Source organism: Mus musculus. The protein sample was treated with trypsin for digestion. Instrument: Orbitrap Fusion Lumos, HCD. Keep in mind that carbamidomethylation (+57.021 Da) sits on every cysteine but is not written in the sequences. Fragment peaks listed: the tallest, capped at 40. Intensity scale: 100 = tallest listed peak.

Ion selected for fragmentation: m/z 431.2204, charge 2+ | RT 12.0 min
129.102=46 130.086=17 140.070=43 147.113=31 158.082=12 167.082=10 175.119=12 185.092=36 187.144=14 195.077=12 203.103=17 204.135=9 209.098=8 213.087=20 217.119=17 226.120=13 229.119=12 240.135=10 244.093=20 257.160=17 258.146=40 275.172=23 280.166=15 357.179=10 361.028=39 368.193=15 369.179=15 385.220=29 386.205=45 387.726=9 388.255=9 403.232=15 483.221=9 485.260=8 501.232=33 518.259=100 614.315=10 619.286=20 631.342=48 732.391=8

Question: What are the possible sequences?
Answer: ETLDQQK
ID confidence: 99%
Other candidates: -

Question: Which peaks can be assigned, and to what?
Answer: 518.26 y4, 631.34 y5, 129.10 y1-18, 386.21 y3-17, 258.15 y2-17, 501.23 y4-17, 147.11 y1, 385.22 y3-18, 275.17 y2, 213.09 b2-18, 244.09 int DQ, 257.16 y2-18, 130.09 y1-17, 203.10 a2, 403.23 y3, 229.12 int LD, 357.18 int LDQ, 614.32 y5-17, 732.39 y6